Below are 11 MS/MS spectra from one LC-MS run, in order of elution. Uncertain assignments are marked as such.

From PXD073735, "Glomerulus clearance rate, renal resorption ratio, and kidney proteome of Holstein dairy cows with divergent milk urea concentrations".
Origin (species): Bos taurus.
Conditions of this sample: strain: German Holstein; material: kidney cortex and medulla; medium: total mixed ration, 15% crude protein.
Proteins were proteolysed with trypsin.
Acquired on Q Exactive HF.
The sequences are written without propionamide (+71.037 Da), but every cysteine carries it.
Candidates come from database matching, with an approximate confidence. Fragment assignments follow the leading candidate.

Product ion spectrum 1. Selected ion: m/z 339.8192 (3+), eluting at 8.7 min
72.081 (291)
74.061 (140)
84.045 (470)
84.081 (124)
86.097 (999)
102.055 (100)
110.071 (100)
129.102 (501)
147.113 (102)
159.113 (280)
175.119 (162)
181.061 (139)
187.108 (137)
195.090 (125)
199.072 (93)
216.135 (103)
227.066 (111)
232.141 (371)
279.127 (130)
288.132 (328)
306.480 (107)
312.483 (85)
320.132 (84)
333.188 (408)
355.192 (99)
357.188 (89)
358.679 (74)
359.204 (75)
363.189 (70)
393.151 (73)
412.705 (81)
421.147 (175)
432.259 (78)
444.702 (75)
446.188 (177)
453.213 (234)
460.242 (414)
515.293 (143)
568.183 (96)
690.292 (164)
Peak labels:
72.081  Imm-V
74.061  Imm-T
84.045  Imm-E-H2O
102.055  a1
110.071  Imm-H
175.119  y1
227.066  b2-H2O
232.141  y2
333.188  y3
358.679  y6²⁺
412.705  y8-CH4SO²⁺
421.147  b4-H2O
432.259  y4
444.702  y8²⁺
515.293  y5-CH4SO
568.183  b5-H2O
Proposed sequence: EDGHM[Oxidation]VTGR (confidence 0.99)

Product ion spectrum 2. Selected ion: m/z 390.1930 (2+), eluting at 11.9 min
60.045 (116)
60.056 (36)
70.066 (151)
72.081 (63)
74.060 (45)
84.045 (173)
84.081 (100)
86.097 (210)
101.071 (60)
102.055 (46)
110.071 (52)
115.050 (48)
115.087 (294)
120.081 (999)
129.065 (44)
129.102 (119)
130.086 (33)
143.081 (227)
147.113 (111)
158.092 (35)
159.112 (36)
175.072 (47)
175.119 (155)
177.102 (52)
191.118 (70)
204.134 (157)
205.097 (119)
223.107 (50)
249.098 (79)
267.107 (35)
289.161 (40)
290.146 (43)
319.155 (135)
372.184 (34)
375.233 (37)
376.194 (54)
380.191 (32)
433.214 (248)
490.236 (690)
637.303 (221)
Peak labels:
60.045  Imm-S
115.050  GG internal
115.087  a2
120.081  Imm-F
143.081  b2
158.092  y1-NH3
175.119  y1
177.102  FG-CO internal
205.097  FG internal
289.161  y3
290.146  b3
319.155  y7²⁺
376.194  y4
433.214  y5
490.236  y6
637.303  y7
Proposed sequence: AAFGGSGGR (confidence 0.99)

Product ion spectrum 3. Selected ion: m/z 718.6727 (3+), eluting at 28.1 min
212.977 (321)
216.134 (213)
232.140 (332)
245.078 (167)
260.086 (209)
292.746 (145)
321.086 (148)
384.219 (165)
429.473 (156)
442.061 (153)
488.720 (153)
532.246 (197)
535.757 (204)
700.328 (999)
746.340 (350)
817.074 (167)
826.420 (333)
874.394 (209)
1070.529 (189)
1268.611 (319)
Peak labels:
216.134  SK internal
232.140  y2
245.078  DE internal
260.086  b3
532.246  y5
535.757  y10²⁺
746.340  y7
826.420  y16²⁺
874.394  y8
1070.529  y10
1268.611  y12
Proposed sequence: SGDENPASKPTPVQDVQGDGR (confidence 0.90)

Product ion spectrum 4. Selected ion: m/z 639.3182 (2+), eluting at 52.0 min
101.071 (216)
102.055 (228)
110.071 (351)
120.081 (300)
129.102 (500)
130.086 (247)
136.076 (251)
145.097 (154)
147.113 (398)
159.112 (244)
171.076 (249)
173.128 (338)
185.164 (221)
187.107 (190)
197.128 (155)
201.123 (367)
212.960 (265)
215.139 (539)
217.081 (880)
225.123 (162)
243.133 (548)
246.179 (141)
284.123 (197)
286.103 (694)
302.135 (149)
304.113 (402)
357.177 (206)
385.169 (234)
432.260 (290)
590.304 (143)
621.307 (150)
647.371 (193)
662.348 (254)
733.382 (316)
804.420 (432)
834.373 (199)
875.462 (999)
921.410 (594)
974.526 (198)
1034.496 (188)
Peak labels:
102.055  Imm-E
129.102  y1-H2O
130.086  y1-NH3
147.113  y1
159.112  SV-CO internal
187.107  SV internal
217.081  b2
246.179  y2
284.123  DSV-H2O internal
286.103  b3-H2O
302.135  DSV internal
304.113  b3
385.169  b4-H2O
432.260  y3
662.348  y5
733.382  y6
804.420  y7
875.462  y8
974.526  y9
Proposed sequence: TDSVAAATEWVK (confidence 0.90)

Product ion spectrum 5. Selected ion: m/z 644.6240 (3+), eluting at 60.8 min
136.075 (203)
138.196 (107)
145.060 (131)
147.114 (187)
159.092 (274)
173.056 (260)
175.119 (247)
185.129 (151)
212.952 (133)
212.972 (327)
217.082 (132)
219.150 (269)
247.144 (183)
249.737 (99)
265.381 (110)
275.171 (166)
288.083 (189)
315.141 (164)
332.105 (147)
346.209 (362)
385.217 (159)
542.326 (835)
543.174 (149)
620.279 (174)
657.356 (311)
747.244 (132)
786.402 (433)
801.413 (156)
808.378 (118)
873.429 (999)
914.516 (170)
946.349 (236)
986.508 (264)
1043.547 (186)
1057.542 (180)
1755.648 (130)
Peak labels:
145.060  a2
147.114  y1
159.092  Imm-W
173.056  b2
185.129  AL internal
217.082  SE internal
275.171  y2
288.083  b3
332.105  SED internal
346.209  y3
542.326  y5
543.174  b6-H2O
657.356  y6
747.244  b7
786.402  y7
873.429  y8
946.349  b9
986.508  y9
1057.542  y10
Proposed sequence: DGDEGSWQALSEDPVAQK (confidence 0.99)

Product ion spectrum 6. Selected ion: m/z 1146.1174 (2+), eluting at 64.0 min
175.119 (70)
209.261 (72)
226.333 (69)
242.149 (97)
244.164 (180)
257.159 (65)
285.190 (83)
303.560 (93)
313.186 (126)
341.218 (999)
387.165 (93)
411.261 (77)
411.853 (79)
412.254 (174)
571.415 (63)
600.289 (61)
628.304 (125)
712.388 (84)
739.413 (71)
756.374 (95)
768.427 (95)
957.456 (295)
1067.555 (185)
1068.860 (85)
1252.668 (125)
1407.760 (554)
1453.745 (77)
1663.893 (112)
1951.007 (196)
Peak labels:
242.149  b3
244.164  y2
257.159  AGK internal
285.190  a4
313.186  b4
341.218  y3
387.165  AWE internal
411.261  PLSI internal
412.254  y4
628.304  b6
712.388  b14²⁺
756.374  b8
768.427  y14²⁺
1407.760  y13
1951.007  b19
Proposed sequence: AAVAWEAGKPLSIEEVEVAPPK (confidence 0.90)

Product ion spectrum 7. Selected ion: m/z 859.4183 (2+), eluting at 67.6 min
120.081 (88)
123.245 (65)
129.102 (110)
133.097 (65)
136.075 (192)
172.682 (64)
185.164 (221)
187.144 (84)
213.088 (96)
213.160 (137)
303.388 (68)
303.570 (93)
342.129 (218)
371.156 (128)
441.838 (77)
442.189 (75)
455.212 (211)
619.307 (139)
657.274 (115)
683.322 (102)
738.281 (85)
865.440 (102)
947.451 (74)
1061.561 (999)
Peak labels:
120.081  Imm-F
129.102  y1-H2O
213.088  PD internal
342.129  PDE internal
455.212  PDEL internal
619.307  y6
657.274  b6
865.440  y8
1061.561  y10
Proposed sequence: DSPDELPVFVGTNEAK (confidence 0.60)

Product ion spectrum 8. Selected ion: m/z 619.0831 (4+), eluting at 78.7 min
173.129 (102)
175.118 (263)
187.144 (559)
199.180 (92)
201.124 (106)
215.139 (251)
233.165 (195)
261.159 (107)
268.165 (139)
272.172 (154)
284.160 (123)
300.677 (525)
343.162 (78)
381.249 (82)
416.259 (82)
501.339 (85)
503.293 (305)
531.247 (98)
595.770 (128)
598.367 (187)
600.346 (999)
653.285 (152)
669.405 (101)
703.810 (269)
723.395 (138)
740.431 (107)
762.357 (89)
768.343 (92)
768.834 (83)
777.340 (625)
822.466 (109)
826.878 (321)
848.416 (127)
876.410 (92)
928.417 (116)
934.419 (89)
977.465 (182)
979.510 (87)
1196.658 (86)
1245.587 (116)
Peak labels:
173.129  LS-CO internal
175.118  y1
187.144  a2
201.124  LS internal
215.139  b2
268.165  PLG internal
284.160  b3-H2O
300.677  y5²⁺
416.259  y3
503.293  y4
600.346  y5
979.510  y17²⁺
1196.658  y11
Proposed sequence: TLSTLSFNLYHPLGSELPSIQR (confidence 0.90)

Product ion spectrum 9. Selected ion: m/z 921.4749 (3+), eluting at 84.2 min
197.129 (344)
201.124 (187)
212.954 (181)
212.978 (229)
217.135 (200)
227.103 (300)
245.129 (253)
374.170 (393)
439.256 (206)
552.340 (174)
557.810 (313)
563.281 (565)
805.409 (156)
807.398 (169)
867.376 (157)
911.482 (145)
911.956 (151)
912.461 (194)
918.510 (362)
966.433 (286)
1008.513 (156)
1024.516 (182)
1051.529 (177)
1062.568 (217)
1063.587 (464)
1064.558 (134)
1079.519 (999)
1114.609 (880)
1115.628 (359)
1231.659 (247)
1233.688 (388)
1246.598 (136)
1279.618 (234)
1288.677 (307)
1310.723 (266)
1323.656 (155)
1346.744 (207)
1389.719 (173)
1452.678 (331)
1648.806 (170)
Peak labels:
197.129  PV internal
217.135  PF-CO internal
227.103  EP internal
245.129  PF internal
374.170  PFE internal
439.256  PVIE internal
552.340  PVIEI internal
557.810  y10²⁺
563.281  y5
805.409  y7
867.376  b7
966.433  b8
1051.529  a9
1079.519  b9
1114.609  y10
1310.723  y12
1323.656  b11
1452.678  b12
1648.806  b14
Proposed sequence: YGIRDDM[Oxidation]VLPFEPVPVIEIPDFGK (confidence 0.90)

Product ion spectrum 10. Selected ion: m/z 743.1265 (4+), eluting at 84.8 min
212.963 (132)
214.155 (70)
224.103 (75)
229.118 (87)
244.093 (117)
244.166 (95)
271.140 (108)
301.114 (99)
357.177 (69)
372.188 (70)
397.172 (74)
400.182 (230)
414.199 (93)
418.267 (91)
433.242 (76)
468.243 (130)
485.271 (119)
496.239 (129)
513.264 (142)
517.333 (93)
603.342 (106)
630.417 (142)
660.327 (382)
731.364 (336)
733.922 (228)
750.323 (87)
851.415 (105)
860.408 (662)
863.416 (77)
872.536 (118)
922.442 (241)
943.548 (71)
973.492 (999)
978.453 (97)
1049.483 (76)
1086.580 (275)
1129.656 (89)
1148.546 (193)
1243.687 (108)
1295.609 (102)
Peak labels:
418.267  y4
517.333  y5
630.417  y6
851.415  b8
872.536  y8
922.442  b9
1049.483  b19²⁺
1129.656  y10
1148.546  b11
1295.609  b12
Proposed sequence: [Gln->pyro-Glu]-QFAAIHAEAPEFVEMSVEQEILVTGIK (confidence 0.90)

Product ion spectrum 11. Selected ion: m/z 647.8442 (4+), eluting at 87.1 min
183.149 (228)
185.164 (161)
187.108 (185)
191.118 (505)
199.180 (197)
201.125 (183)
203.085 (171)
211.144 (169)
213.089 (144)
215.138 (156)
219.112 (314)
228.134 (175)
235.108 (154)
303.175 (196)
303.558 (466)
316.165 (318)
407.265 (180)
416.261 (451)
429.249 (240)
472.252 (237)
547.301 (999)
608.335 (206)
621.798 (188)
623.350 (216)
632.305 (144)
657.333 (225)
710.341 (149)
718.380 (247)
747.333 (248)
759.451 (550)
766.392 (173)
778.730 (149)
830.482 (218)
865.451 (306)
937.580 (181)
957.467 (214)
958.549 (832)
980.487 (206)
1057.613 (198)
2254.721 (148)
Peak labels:
183.149  PL-CO internal
187.108  VS internal
191.118  a2
211.144  PL internal
219.112  b2
228.134  AVG internal
303.175  y2
316.165  b3
407.265  PLPV internal
416.261  y3
429.249  b4
547.301  y4
632.305  PVSYGQ internal
759.451  y6
830.482  y7
958.549  y9
1057.613  y10
Proposed sequence: AFPLPVSYGQDVDAAVGAALVMLQR (confidence 0.90)